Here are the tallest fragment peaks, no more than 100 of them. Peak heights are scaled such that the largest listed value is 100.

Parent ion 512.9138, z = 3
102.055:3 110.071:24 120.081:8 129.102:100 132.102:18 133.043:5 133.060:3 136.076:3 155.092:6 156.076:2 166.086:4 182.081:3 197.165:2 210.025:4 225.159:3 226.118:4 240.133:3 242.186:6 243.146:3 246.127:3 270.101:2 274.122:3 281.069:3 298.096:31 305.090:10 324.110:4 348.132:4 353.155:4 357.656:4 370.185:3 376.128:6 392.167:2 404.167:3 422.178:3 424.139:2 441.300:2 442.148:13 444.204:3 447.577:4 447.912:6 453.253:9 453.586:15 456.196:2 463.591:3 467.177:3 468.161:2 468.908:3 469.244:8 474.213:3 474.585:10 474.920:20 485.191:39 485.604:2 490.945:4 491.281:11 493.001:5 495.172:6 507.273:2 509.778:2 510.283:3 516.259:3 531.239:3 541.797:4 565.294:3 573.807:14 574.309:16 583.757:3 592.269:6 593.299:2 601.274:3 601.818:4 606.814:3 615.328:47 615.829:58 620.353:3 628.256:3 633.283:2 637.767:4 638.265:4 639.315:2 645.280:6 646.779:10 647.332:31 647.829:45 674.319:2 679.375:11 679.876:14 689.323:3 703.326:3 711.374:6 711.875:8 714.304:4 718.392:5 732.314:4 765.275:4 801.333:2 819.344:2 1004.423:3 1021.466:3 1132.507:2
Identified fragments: 132.102: y1, 718.392: y6, 444.204: b4, 531.239: b5, 645.280: b6, 732.314: b7, 819.344: b8, 1004.423: b10, 1132.507: b11, 646.779: b12++, 703.326: b13++, 628.256: b6-NH3, 714.304: b7-H2O, 357.656: b7-H2O++, 801.333: b8-H2O, 637.767: b12-H2O++, 638.265: b12-NH3++, 102.055: immonium E, 133.043: immonium C(cam)
Putative IDs: {"KGEESNSSANKC[Carbamidomethyl]LL": "90%"}
Formula: C61H105N19O25S; Calculated monoisotopic mass: 1535.7250 Da; Share of listed intensity explained: 11%; Backbone bonds with an ion: 9 of 13; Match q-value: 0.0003

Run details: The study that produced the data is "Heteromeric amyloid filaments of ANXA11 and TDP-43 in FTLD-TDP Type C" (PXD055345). Biological source: Homo sapiens. Experimental condition: material: prefrontal cortex, sarkosyl-insoluble filament extract; clinical group: FTLD-TDP type C; extract: sarkosyl-insoluble, chymotrypsin digest; fraction: 1. The proteins were cleaved with chymotrypsin. Acquired on Q Exactive Plus with HCD.